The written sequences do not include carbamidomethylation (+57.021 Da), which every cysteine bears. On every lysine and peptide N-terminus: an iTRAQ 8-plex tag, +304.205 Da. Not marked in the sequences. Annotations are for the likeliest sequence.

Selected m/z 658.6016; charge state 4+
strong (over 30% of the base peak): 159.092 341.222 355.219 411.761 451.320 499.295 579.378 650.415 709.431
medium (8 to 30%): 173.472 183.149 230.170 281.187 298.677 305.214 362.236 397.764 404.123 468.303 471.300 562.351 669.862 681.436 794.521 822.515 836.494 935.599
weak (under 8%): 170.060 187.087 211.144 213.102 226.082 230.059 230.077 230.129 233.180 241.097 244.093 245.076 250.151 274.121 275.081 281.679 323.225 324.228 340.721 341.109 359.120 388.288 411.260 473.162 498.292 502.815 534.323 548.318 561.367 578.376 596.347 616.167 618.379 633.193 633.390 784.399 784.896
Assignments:
| m/z | ion |
|---|---|
| 451.320 | y1 |
| 579.378 | y2 |
| 650.415 | y3 |
| 836.494 | y4 |
| 362.236 | b1 |
| 499.295 | b2 |
| 250.151 | b2^2 |
| 596.347 | b3 |
| 298.677 | b3^2 |
| 709.431 | b4 |
| 355.219 | b4^2 |
| 822.515 | b5 |
| 411.761 | b5^2 |
| 935.599 | b6 |
| 468.303 | b6^2 |
| 548.318 | b7^2 |
| 669.862 | b9^2 |
| 784.399 | b11^2 |
| 561.367 | y2-H2O |
| 562.351 | y2-NH3 |
| 281.679 | y2-NH3^2 |
| 633.390 | y3-NH3 |
| 471.300 | a2 |
| 681.436 | a4 |
| 794.521 | a5 |
| 183.149 | int PI-CO |
| 211.144 | int PI |
| 226.082 | int NE-H2O |
| 230.077 | int ND |
| 244.093 | int NE |
| 245.076 | int DE |
| 274.121 | int IC |
| 275.081 | int CN |
| 324.228 | int PII |
| 341.109 | int END-H2O |
| 359.120 | int END |
| 404.123 | int CNE |
| 473.162 | int NEND |
| 159.092 | immonium W |
| 305.214 | tag ion |
| 784.896 | b11^2 13C |
Top hit: GHPIIICNENDEVWAQK
Confidence: secure, 98%
Modifications: only the fixed ones; Calculated mass: 2630.3736 Da; Precursor mass error: +1.4 ppm; Intensity explained: 76%; Bond coverage: 13 of 16; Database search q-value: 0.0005; Organism: Saccharomyces cerevisiae; Observed mass: 2630.377 Da; Order not shown by the fragments: N8-E9, N10-D11, E12-V13

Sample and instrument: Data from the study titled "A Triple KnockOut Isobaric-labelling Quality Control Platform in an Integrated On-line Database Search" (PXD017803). Sampled organism(s): Saccharomyces cerevisiae. The study presents a quality control platform for isobaric-tag (TMTpro) quantification built on a Triple Knock-Out yeast digest standard, in which knockout channels reveal ratio compression from ion interference. Labelled standard digests are acquired with different acquisition methods to compare interference and instrument performance. Yeast digests labelled with TMTpro following the SL-TMT protocol; analysed on Orbitrap Fusion/Fusion Lumos by real-time search SPS-MS3 or high-resolution MS2. The enzyme used for digestion was trypsin. Fragmentation was done with HCD.